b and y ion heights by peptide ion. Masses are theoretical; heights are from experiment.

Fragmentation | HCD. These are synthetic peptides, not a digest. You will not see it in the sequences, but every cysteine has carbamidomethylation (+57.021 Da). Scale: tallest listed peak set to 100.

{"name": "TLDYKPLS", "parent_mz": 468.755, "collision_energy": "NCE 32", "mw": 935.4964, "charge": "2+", "peaks": [[106.050, 8, "y1"], [215.139, 39, "b2"], [219.134, 6, "y2"], [316.187, 100, "y3"], [330.166, 11, "b3"], [418.232, 2, "y7²⁺"], [444.282, 24, "y4"], [493.229, 1, "b4"], [607.345, 23, "y5"], [718.377, 2, "b6"], [722.372, 53, "y6"], [835.456, 4, "y7"]]}

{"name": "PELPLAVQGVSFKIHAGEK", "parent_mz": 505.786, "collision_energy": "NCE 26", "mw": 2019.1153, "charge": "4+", "peaks": [[147.113, 9, "y1"], [227.103, 12, "b2"], [333.177, 2, "y3"], [340.187, 22, "b3"], [404.214, 5, "y4"], [434.238, 8, "y12³⁺"], [437.239, 9, "b4"], [465.264, 4, "y8²⁺"], [467.261, 12, "y13³⁺"], [490.940, 1, "y14³⁺"], [508.780, 24, "y9²⁺"], [541.273, 6, "y5"], [550.324, 22, "b5"], [558.314, 14, "y10²⁺"], [560.986, 8, "y16³⁺"], [586.825, 91, "y11²⁺"], [621.361, 100, "b6"], [650.854, 69, "y12²⁺"], [654.357, 7, "y6"], [700.388, 19, "y13²⁺"], [720.429, 16, "b7"], [735.907, 11, "y14²⁺"], [782.452, 5, "y7"], [905.509, 1, "b9"], [929.520, 2, "y8"], [1016.552, 6, "y9"]]}

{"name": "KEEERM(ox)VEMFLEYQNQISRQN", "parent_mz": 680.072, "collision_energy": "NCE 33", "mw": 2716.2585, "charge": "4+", "peaks": [[133.061, 35, "y1"], [258.145, 4, "b2"], [261.119, 7, "y2"], [417.220, 12, "y3"], [459.721, 3, "b7²⁺"], [504.252, 100, "y4"], [516.230, 17, "b4"], [524.242, 19, "b8²⁺"], [589.763, 41, "b9²⁺"], [617.337, 82, "y5"], [640.305, 4, "y10²⁺"], [663.297, 87, "b10²⁺"], [719.839, 53, "b11²⁺"], [745.395, 33, "y6"], [784.360, 79, "b12²⁺"], [859.438, 45, "y7"], [865.892, 14, "b13²⁺"], [1047.478, 8, "b8"]]}

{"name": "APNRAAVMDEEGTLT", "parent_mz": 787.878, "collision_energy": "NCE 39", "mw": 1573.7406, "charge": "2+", "peaks": [[120.066, 7, "y1"], [169.097, 4, "b2"], [233.150, 18, "y2"], [283.140, 4, "b3"], [340.696, 5, "b7²⁺"], [406.216, 5, "b8²⁺"], [439.241, 19, "b4"], [463.729, 12, "b9²⁺"], [510.278, 23, "b5"], [581.315, 38, "b6"], [680.384, 54, "b7"], [811.424, 29, "b8"], [926.451, 100, "b9"], [1055.494, 40, "b10"], [1184.536, 16, "b11"], [1241.558, 15, "b12"], [1342.606, 4, "b13"]]}

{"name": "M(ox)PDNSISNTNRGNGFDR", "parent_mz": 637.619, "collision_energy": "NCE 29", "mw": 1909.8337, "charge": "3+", "peaks": [[175.119, 23, "y1"], [245.095, 12, "b2"], [360.122, 6, "b3"], [468.226, 4, "y8²⁺"], [474.165, 4, "b4"], [494.236, 2, "y4"], [518.750, 8, "y9²⁺"], [575.771, 19, "y10²⁺"], [608.279, 2, "y5"], [619.287, 100, "y11²⁺"], [665.300, 8, "y6"], [675.829, 40, "y12²⁺"], [719.345, 40, "y13²⁺"], [776.367, 65, "y14²⁺"], [833.880, 69, "y15²⁺"], [882.406, 46, "y16²⁺"]]}

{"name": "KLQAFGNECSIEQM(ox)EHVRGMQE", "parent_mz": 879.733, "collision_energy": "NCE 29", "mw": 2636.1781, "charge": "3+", "peaks": [[148.060, 25, "y1"], [242.186, 37, "b2"], [276.119, 25, "y2"], [370.245, 44, "b3"], [428.708, 31, "y7²⁺"], [441.282, 37, "b4"], [444.732, 12, "b8²⁺"], [566.747, 12, "y9²⁺"], [568.264, 12, "b10²⁺"], [588.350, 31, "b5"], [620.282, 100, "y5"], [630.777, 12, "y10²⁺"], [689.327, 6, "b12²⁺"], [695.298, 12, "y11²⁺"], [719.350, 69, "y6"], [759.415, 12, "b7"], [795.356, 12, "y13²⁺"], [856.409, 69, "y7"], [875.371, 19, "y14²⁺"], [888.457, 25, "b8"], [985.452, 56, "y8"], [1025.425, 25, "y17²⁺"], [1098.959, 19, "y18²⁺"], [1132.487, 19, "y9"], [1134.478, 19, "y19²⁺"], [1135.520, 56, "b10"], [1181.541, 12, "b20²⁺"], [1260.546, 12, "y10"], [1377.647, 12, "b12"], [1389.589, 12, "y11"]]}

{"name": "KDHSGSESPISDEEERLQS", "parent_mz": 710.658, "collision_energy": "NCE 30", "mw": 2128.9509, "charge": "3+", "peaks": [[106.050, 6, "y1"], [234.108, 4, "y2"], [244.129, 4, "b2"], [347.193, 2, "y3"], [371.162, 3, "b7²⁺"], [381.188, 6, "b3"], [414.678, 26, "b8²⁺"], [463.204, 100, "b9²⁺"], [468.220, 4, "b4"], [503.294, 10, "y4"], [519.746, 27, "b10²⁺"], [525.242, 2, "b5"], [563.262, 11, "b11²⁺"], [612.274, 5, "b6"], [620.776, 9, "b12²⁺"], [632.336, 23, "y5"], [651.812, 12, "y11²⁺"], [685.297, 7, "b13²⁺"], [695.328, 2, "y12²⁺"], [741.316, 14, "b7"], [749.818, 3, "b14²⁺"], [761.379, 32, "y6"], [814.340, 2, "b15²⁺"], [828.348, 57, "b8"], [890.421, 23, "y7"], [892.390, 13, "b16²⁺"], [925.401, 2, "b9"], [948.932, 12, "b17²⁺"], [1005.448, 31, "y8"], [1012.961, 6, "b18²⁺"], [1038.485, 16, "b10"], [1092.480, 79, "y9"], [1125.517, 2, "b11"], [1205.564, 10, "y10"], [1302.617, 2, "y11"]]}

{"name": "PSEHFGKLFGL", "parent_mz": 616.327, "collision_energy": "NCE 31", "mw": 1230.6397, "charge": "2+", "peaks": [[132.102, 90, "y1"], [336.192, 62, "y3"], [448.735, 69, "b8²⁺"], [451.194, 68, "b4"], [459.763, 100, "y8²⁺"], [522.269, 65, "b9²⁺"], [550.780, 88, "b10²⁺"], [567.801, 76, "y10²⁺"], [598.262, 40, "b5"], [634.392, 81, "y6"], [896.462, 49, "b8"], [918.520, 69, "y8"]]}

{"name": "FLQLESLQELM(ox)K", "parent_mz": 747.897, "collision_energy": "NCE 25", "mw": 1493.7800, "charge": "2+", "peaks": [[147.113, 18, "y1"], [261.160, 42, "b2"], [294.148, 33, "y2"], [389.218, 97, "b3"], [407.232, 26, "y3"], [502.302, 25, "b4"], [536.275, 42, "y4"], [617.821, 47, "y10²⁺"], [631.345, 26, "b5"], [664.333, 36, "y5"], [674.363, 13, "y11²⁺"], [718.377, 7, "b6"], [777.417, 24, "y6"], [831.461, 8, "b7"], [864.450, 77, "y7"], [959.520, 6, "b8"], [993.492, 89, "y8"], [1088.562, 12, "b9"], [1106.576, 100, "y9"], [1201.646, 6, "b10"], [1234.635, 35, "y10"], [1347.719, 2, "y11"], [1348.682, 4, "b11"]]}

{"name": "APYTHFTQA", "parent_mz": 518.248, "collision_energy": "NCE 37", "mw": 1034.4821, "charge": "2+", "peaks": [[169.097, 100, "b2"], [218.114, 52, "y2"], [319.161, 21, "y3"], [332.160, 8, "b3"], [359.171, 21, "b6²⁺"], [433.208, 14, "b4"], [466.230, 13, "y4"], [473.725, 21, "b8²⁺"], [570.267, 41, "b5"], [603.289, 43, "y5"], [704.336, 36, "y6"], [717.336, 35, "b6"], [818.383, 19, "b7"], [867.400, 52, "y7"], [946.442, 13, "b8"], [964.452, 10, "y8"]]}

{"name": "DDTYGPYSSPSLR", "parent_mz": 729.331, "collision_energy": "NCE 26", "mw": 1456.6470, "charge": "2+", "peaks": [[175.119, 3, "y1"], [231.061, 8, "b2"], [332.109, 31, "b3"], [453.738, 23, "y8²⁺"], [472.288, 18, "y4"], [482.248, 11, "y9²⁺"], [495.172, 4, "b4"], [552.194, 13, "b5"], [559.320, 18, "y5"], [563.780, 14, "y10²⁺"], [614.304, 6, "y11²⁺"], [646.352, 21, "y6"], [809.415, 6, "y7"], [812.310, 2, "b7"], [899.342, 2, "b8"], [906.468, 64, "y8"], [963.489, 100, "y9"], [1126.553, 14, "y10"], [1227.600, 2, "y11"]]}